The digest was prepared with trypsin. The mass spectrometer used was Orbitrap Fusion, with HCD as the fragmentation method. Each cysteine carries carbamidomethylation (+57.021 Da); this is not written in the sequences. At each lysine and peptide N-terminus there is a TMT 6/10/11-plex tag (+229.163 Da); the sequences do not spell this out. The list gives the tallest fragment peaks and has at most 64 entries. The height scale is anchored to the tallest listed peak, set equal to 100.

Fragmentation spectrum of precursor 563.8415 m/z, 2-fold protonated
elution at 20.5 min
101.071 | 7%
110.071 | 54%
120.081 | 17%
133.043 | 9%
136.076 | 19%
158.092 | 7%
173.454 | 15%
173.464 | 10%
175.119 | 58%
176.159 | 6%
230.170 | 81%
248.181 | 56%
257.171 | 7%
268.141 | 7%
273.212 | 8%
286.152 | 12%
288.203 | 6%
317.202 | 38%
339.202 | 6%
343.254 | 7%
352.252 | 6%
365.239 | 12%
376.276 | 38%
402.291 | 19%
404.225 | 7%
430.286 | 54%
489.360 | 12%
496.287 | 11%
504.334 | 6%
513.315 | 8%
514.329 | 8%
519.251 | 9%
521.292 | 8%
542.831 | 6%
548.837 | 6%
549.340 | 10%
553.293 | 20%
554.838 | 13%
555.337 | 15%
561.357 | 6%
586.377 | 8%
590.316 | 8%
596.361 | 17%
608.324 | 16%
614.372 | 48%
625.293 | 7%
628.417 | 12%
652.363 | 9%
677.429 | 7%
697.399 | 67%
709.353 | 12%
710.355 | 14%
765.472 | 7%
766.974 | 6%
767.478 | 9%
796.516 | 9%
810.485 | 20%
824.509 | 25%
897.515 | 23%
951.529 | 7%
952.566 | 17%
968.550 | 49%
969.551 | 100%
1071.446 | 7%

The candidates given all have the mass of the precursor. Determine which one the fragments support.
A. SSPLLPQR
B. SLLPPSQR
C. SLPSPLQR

The answer is C.

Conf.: 0.95
Fragment ions: 101.071 Imm-Q; 158.092 y1-NH3; 175.119 y1; 230.170 whole tag; 286.152 y2-NH3; 317.202 b1; 339.202 int(PLQ); 402.291 a2; 430.286 b2; 496.287 y4-NH3; 513.315 y4; 554.838 precursor-H2O++; 555.337 precursor-H2O++ M+1; 586.377 a4; 596.361 b4-H2O; 614.372 b4; 697.399 y6; 796.516 a6; 810.485 y7; 824.509 b6; 952.566 b7